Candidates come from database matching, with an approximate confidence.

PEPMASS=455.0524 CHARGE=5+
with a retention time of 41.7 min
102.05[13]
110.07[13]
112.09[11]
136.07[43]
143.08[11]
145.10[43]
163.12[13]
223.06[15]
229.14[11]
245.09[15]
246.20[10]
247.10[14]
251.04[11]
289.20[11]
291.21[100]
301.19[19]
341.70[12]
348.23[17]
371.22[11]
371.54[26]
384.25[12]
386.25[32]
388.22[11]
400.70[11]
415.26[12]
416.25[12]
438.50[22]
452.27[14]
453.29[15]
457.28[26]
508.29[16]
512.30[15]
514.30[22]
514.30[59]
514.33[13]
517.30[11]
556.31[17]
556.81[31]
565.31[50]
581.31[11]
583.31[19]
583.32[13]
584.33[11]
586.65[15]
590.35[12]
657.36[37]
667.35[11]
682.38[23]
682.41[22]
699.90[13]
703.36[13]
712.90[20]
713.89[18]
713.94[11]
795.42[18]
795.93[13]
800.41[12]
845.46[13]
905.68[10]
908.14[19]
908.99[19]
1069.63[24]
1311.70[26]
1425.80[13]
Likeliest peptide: (itraq4)-IQAGPADK(itraq4)PM(ox)IYVEYK(itraq4)
ID confidence: 99%
Elemental formula: C96[13C]9H167N22[15N]3O28S | Theoretical neutral mass: 2270.2346 Da | Cleavages seen: 9 of 15 | Order taken from the database: I1-Q2, P5-A6, D7-K8, P9-M10, E14-K16
Assignments: 583.32 is y3+ +EYK(itraq4) | 682.38 is y4+ +V | 341.70 is y4++ | 845.46 is y5+ +Y | 795.42 is y10++ | 586.65 is y12+++ +PA | 386.25 is b2+ +(itraq4)-IQ | 457.28 is b3+ +A | 514.30 is b4+ +G | 682.41 is b6+ +PA | 1069.63 is b8+ +DK(itraq4) | 657.36 is b10++ +PM(ox) | 713.89 is b11++ +I | 565.31 is y3-H2O+

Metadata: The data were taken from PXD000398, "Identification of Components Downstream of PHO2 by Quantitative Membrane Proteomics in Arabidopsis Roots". Taxonomy: Arabidopsis thaliana. Sample details: material: root; fraction: SCX fraction 48. The peptides result from digestion with trypsin. Spectra were acquired on TripleTOF 5600.